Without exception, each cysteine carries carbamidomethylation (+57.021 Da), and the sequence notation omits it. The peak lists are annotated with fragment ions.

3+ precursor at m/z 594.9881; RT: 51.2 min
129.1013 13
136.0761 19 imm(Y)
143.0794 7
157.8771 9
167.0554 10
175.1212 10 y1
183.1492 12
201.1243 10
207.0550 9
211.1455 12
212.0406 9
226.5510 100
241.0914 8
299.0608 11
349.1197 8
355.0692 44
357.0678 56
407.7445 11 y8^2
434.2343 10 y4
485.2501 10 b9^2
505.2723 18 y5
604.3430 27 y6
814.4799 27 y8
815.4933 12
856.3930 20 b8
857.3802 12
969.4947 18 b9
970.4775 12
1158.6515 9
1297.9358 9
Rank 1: EGAVHQAYLPIVAASTR
Probability correct: 90%
Mods: none | Chemical formula: C79H127N23O24 | Calculated monoisotopic mass: 1781.9424 Da | Precursor mass error: +0.0 ppm | Protein match: Aminopeptidase P N-terminal domain-containing protein (FOMPIDRAFT_1122645, S8E5N1) | Residues: 228-244

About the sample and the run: The sample was obtained from Fomitopsis pinicola. The digestion used trypsin. Spectrometer: Orbitrap Exploris 480.